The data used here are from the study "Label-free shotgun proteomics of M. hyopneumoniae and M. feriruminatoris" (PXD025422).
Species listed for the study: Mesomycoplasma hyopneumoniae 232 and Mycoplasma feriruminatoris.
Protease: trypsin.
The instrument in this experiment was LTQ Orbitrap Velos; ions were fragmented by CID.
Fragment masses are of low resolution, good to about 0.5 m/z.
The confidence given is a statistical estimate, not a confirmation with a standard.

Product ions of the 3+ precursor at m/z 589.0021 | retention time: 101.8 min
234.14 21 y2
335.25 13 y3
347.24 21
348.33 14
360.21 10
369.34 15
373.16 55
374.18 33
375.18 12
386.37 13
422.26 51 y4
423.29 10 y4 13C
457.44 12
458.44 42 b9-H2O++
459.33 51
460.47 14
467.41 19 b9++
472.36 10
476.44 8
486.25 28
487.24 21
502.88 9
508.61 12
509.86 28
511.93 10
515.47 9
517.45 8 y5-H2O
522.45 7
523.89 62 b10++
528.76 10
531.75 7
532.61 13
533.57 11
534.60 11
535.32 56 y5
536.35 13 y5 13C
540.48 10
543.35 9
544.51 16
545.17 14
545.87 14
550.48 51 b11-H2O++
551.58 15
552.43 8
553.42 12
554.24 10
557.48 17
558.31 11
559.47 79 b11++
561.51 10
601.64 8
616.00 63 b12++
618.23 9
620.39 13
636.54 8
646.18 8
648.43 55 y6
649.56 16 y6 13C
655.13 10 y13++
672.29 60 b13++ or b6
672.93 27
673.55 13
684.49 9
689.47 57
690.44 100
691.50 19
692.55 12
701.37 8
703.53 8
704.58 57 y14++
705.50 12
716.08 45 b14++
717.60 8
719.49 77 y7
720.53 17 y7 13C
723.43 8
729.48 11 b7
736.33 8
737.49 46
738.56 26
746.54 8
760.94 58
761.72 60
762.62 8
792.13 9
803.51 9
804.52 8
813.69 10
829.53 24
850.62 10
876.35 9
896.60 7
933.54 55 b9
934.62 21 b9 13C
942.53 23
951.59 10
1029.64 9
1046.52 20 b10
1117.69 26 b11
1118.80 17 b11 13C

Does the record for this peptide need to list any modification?
No, there is none to report.

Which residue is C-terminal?
Lysine [K].

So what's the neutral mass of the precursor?
Applying (m/z − 1.00728) × 3 yields 1763.984 Da.

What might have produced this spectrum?
IPFVQSGFGIAILSTSK - 0.99

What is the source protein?
Small ribosomal subunit protein uS8 (rpsH, Q601K0, Mesomycoplasma hyopneumoniae), residues 93 to 109.

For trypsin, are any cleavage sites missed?
No missed cleavages.